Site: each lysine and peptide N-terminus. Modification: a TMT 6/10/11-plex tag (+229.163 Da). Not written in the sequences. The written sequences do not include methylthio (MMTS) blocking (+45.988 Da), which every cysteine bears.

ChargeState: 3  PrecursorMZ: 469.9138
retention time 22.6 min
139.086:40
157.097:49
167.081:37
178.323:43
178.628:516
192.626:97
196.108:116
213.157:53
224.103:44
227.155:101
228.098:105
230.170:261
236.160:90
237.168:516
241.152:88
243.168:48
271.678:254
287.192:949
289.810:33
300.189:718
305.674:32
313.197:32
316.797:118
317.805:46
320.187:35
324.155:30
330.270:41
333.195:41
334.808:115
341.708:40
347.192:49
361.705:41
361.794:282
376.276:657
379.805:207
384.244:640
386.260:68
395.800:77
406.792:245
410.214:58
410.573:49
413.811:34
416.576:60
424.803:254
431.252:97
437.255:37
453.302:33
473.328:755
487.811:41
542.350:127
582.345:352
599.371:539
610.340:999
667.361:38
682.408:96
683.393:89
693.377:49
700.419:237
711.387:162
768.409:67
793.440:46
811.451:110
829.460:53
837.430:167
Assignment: GPPETGS(ph)PK (secure)
Elemental formula: C53[13C]8H101N12[15N]2O21P
Theoretical neutral mass: 1406.7212 Da
Precursor error: -1.2 ppm
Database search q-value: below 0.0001
Marked peaks: tag ion 230.170 | y2++ 237.168 | y3-H3PO4++ 271.678 | b1+ 287.192 | y4-H3PO4++ 300.189 | int(PPE) 324.155 | y1+ 376.276 | b2+ 384.244 | precursor-H3PO4+++ 437.255 | a3+ 453.302 | y2+ 473.328 | y3-H3PO4+ 542.350 | a4+ 582.345 | y4-H3PO4+ 599.371 | b4+ 610.340 | a5+ 683.393 | b5-H2O+ 693.377 | y5-H3PO4+ 700.419 | b5+ 711.387 | b6+ 768.409 | y6-H3PO4+ 829.460 | b7-H3PO4+ 837.430

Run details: The material is from Mus musculus. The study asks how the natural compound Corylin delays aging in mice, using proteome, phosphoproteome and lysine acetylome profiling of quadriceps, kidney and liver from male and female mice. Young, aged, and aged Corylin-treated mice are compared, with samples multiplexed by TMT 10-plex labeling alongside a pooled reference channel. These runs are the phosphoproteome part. Sample conditions: strain: C57BL/6J; material: quadriceps muscle; extract: TiO2 phosphopeptide enrichment (acetyl-lysine flow-through); sex: female; mixed groups: young, aged, aged + Corylin, pooled reference. The sample was digested using trypsin. Source instrument: Orbitrap Fusion Lumos.